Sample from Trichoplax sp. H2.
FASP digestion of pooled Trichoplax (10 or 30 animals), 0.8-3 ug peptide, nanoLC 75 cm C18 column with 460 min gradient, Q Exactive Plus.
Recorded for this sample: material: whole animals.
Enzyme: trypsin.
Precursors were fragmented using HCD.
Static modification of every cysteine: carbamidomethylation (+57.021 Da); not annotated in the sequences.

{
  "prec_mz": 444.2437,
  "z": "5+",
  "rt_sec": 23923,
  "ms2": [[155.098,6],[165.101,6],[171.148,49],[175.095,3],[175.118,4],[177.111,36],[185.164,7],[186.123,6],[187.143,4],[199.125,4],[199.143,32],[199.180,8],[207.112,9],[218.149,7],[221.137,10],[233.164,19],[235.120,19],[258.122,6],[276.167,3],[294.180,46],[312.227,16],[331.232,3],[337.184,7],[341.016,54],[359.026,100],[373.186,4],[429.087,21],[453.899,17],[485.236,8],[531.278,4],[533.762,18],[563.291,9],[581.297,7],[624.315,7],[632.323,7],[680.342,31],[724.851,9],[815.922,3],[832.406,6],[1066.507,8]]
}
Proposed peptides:
1. VVIFQGTIPHSARPPAHDFK [strong]
Elemental formula: C103H157N29O26; Explained intensity: 33%; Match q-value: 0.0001; From protein: Prolyl 4-hydroxylase alpha subunit domain-containing protein (TRIADDRAFT_64015, B3RZJ9); Residues: 445-464; Residues whose order the peaks leave open: F4-Q5, G6-I8, P9-H10, S11-D18, F19-K20
Peak labels: 171.15 [a2], 199.14 [b2], 276.17 [y2-H2O], 294.18 [y2], 312.23 [b3], 453.90 [y12+++], 563.29 [y10++], 680.34 [y12++], 815.92 [y15++]